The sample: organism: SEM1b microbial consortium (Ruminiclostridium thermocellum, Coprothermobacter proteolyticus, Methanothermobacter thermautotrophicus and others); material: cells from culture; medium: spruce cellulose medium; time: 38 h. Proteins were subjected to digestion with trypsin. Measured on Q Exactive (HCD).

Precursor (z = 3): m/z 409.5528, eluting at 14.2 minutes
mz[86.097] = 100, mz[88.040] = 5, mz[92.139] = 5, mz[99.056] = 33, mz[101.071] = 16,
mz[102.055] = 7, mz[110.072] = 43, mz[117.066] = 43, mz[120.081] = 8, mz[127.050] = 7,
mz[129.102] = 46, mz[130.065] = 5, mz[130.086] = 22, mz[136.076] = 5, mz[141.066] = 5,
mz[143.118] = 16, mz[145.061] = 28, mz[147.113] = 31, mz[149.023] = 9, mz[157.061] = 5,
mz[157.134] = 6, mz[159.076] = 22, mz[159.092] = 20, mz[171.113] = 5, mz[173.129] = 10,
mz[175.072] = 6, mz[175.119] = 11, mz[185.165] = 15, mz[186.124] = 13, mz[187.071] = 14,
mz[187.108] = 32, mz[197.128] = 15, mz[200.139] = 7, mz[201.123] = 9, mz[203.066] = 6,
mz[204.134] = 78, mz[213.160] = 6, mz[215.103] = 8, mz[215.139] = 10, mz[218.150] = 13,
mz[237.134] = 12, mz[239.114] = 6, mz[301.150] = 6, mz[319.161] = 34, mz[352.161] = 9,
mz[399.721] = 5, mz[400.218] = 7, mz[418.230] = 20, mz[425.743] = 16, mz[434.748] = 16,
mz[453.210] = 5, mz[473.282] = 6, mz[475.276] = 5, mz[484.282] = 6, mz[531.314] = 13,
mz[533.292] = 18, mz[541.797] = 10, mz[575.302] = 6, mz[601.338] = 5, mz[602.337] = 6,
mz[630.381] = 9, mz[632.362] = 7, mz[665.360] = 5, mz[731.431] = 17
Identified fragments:
86.10,Imm-L/I
88.04,Imm-D
110.07,Imm-H
117.07,a2
127.05,b2-H2O
129.10,y1-H2O
130.09,y1-NH3
145.06,b2
147.11,y1
173.13,internal-TV-CO
175.07,internal-SD-CO
185.17,internal-VI-CO
186.12,y2-H2O
187.11,y2-NH3
201.12,internal-TV
203.07,internal-SD
204.13,y2
213.16,internal-VI
215.10,internal-DV
237.13,internal-VH
239.11,internal-HT
301.15,y3-H2O
319.16,y3
352.16,internal-DVH
400.22,y4-H2O
418.23,y4
425.74,y8-H2O^2
434.75,y8^2
453.21,internal-DVHT
475.28,y9-H2O^2
484.28,y9^2
531.31,y5
541.80,y10^2
630.38,y6
731.43,y7
Likeliest peptide: GSDVHTVIVDGK
Chance of being right: 99%
Modified residues: none
Calculated monoisotopic mass: 1225.6303 Da
Mass error: +5.1 ppm
Explained intensity: 70%
Cleavages seen: 10 of 11
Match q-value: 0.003
Protein: 5-methylthioadenosine/S-adenosylhomocysteine deaminase (mtaD, F4LQQ2)
Protein positions: 387-398
Neutral mass: 1225.637 Da
Order not shown by the fragments: G1-S2